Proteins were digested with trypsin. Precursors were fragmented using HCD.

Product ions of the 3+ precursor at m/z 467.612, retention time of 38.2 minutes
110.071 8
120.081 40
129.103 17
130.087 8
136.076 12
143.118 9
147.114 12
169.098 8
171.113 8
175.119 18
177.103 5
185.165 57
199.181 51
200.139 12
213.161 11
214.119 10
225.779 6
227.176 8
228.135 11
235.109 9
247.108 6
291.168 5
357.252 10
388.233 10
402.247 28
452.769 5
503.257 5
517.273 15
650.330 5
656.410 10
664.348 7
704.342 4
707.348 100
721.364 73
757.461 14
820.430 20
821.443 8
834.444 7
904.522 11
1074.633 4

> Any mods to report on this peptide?
No, none to report.

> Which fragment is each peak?
147.11	y1 +K
357.25	y3 +PL
656.41	y6 +GNK
757.46	y7 +T
904.52	y8 +F
452.77	y8++
1074.63	y10 +GL
214.12	b2 +VN
129.10	y1-H2O
130.09	y1-NH3
120.08	immonium F

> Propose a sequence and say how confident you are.
VNLGLFTGNKPLK [high]

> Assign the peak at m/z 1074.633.
The identity of the m/z 1074.633 peak is y10: the last 10 residues (GLFTGNKPLK), charge 1+.

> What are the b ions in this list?
b2.